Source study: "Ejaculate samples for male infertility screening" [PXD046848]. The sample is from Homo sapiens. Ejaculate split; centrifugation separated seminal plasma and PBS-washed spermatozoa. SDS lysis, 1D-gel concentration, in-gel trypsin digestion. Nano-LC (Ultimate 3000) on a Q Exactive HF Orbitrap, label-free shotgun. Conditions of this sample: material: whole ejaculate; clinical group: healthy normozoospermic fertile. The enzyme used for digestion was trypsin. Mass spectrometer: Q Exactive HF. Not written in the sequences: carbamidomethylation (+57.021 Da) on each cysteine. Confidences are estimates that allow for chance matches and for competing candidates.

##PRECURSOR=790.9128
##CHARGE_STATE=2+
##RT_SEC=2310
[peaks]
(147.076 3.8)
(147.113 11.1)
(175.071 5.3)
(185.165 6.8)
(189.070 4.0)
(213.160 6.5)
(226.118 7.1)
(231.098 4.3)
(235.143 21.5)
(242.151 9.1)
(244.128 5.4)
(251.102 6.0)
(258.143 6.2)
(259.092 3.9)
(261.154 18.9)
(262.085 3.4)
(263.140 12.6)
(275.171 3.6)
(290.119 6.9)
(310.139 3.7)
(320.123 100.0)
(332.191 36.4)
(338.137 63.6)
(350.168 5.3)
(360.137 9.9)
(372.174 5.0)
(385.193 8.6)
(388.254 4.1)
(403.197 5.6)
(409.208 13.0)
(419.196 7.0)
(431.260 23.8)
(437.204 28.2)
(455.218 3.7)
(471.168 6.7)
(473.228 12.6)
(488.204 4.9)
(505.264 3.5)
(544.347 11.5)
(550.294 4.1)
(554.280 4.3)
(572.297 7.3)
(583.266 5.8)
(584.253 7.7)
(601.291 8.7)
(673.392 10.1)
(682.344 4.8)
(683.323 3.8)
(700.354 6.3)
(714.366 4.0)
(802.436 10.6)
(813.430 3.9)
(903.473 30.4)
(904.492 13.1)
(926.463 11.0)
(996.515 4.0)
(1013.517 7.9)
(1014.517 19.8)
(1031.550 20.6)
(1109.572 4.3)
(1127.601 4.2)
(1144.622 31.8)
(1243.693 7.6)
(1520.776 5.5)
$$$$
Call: SSYVLQTEELVANK
Estimated probability: 0.99
Not ruled out: -
PTMs: none | Calculated mass: 1579.8094 Da | Precursor mass error: +1.1 ppm | Explained intensity: 76% | Cleavages seen: 12 of 13 | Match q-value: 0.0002 | Protein: Semenogelin-1 (SEMG1, P04279) | Residues: 192-205 | Stretches of unproven order: none
Marked peaks: b3-18 320.123 | b3 338.137 | y3 332.191 | y10 1144.622 | y8 903.473 | b4 437.204 | y4 431.260 | YV-28 internal 235.143 | y9 1031.550 | y9-17 1014.517 | y2 261.154 | a4 409.208 | YV internal 263.140 | TEEL internal 473.228 | y5 544.347 | y1 147.113 | y7 802.436 | y6 673.392 | LQ internal 242.151 | y9-18 1013.517 | y11 1243.693 | b4-18 419.196 | VL-28 internal 185.165 | VL internal 213.160 | SY internal 251.102 | y2-17 244.128 | b2 175.071 | EEL internal 372.174 | TE internal 231.098 | y10-17 1127.601 | b5 550.294 | EE internal 259.092 | a2 147.076 | a3 310.139